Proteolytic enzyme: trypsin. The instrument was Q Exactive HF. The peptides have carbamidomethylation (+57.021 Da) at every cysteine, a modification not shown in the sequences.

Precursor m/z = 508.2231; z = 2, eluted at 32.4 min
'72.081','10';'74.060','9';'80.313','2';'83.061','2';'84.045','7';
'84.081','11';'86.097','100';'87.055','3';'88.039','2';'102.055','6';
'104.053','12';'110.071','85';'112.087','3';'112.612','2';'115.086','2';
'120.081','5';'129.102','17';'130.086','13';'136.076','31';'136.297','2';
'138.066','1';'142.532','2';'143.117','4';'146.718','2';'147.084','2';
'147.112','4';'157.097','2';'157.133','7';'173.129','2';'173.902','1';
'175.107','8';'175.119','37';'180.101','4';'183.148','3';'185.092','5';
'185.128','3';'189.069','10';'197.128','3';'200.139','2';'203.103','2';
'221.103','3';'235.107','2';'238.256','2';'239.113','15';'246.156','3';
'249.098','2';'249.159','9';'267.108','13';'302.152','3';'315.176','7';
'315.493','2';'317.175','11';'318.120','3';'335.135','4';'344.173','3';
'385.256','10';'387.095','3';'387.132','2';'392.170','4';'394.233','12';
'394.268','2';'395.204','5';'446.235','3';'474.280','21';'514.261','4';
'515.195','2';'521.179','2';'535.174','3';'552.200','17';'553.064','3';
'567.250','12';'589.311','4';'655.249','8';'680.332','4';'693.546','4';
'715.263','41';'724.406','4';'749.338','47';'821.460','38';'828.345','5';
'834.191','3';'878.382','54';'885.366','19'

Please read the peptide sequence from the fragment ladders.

The precursor, m/z 508.2231 with charge state 2+, has neutral mass 1014.432 Da.

y series, C-terminal residue first, counted from water plus a proton (19.018):
y1 175.119: +156.101 = R
y3 474.280: +299.161 = a gap consistent with L/I + W
y4 589.311: +115.031 = D
y5 749.338: +160.027 = C(+57.02)
y6 878.382: +129.044 = E
From the last y ion to the intact peptide (MH+): 137.06 = H

b-ion ladder, read starting at the N-terminus, from a single proton (1.007):
b2 267.108: +266.101 = a gap consistent with E + H
b 655.249: +388.141 = unidentified residues
From the end of the b ladder to the whole peptide (MH+, less water): 342.18 = a gap consistent with R + W

The complement of y 474.280 lies 113.08 from b 655.249: L/I
The complement of y 175.119 lies 186.08 from b 655.249: W

The sequence assigned to this spectrum is HECDLWR, and its computed mass is 1014.434 Da. The steps do not tell L from I, so the letters chosen there are not shown by the ladders.

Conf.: very strong
Annotation:
* 175.12 = y1 +R
* 474.28 = y3 +LW
* 589.31 = y4 +D
* 749.34 = y5 +C
* 878.38 = y6 +E
* 267.11 = b2 +HE
* 655.25 = b5 +CDL
* 344.17 = y2-NH3
* 249.10 = b2-H2O
* 239.11 = a2
* 84.05 = E-H2O immonium
* 86.10 = L/I immonium
* 88.04 = D immonium
* 102.06 = E immonium
* 110.07 = H immonium
* 112.09 = R-NH3 immonium
Looks chimeric with: MGIYCGCR/2 at m/z 508.71, with b2 189.07, b3 302.15, y3 392.17, y4 552.20, y5 715.26, y6 828.35, y7 885.37